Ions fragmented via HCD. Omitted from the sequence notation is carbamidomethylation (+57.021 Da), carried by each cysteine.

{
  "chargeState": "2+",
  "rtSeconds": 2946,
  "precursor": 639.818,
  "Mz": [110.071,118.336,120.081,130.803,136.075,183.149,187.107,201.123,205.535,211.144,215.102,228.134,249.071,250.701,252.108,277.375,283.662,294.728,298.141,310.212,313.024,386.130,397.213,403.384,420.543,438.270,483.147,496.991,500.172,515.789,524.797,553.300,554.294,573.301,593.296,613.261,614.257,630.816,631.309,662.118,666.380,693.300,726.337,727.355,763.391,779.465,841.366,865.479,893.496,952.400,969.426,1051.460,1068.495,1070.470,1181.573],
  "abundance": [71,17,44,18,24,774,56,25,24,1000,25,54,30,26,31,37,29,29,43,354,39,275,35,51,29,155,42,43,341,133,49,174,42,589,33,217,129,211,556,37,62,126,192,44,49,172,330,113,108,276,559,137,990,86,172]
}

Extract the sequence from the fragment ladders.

The neutral mass calculated from the precursor m/z 639.818 and charge 2+ is 1277.621 Da.

The y ions, taken from the C-terminus, build up from water plus a proton (19.018):
y2 249.071: +230.053 = tentatively D + D
y3 386.130: +137.059 = H
y4 500.172: +114.042 = N
y5 613.261: +113.089 = L/I
y6 726.337: +113.076 = L/I
y7 841.366: +115.029 = D
y8 969.426: +128.060 = Q
y9 1068.495: +99.069 = V
y10 1181.573: +113.078 = L/I
What is left from the last y ion to MH+: 97.06 = P

b ladder from the N-terminus, baseline proton = 1.007:
b2 211.144: +210.137 = perhaps L/I + P (order unknown)
b3 310.212: +99.068 = V
b4 438.270: +128.058 = Q
b5 553.300: +115.030 = D
b6 666.380: +113.080 = L/I
b7 779.465: +113.085 = L/I

Partial sequence: PLVQDLLNH<230.053>. L is written for L/I.

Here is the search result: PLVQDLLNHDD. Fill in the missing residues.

230.053 Da is DD, whose residues add up to 230.054.
Its calculated mass is 1277.625 Da, and the precursor gives 1277.621.

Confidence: very high, 99%
Ion assignments: imm H 110.07, a2 183.15, b2 211.14, internal-VQ 228.13, y2 249.07, internal-NH 252.11, b3 310.21, y3 386.13, b4 438.27, y4-NH3 483.15, y4 500.17, b9(2+) 515.79, b5 553.30, b10(2+) 573.30, y5 613.26, prec-H2O(2+) 630.82, prec-NH3(2+) 631.31, b6 666.38, y6 726.34, b7 779.47, y7 841.37, y8-NH3 952.40, y8 969.43, y9-NH3 1051.46, y9 1068.50, y10 1181.57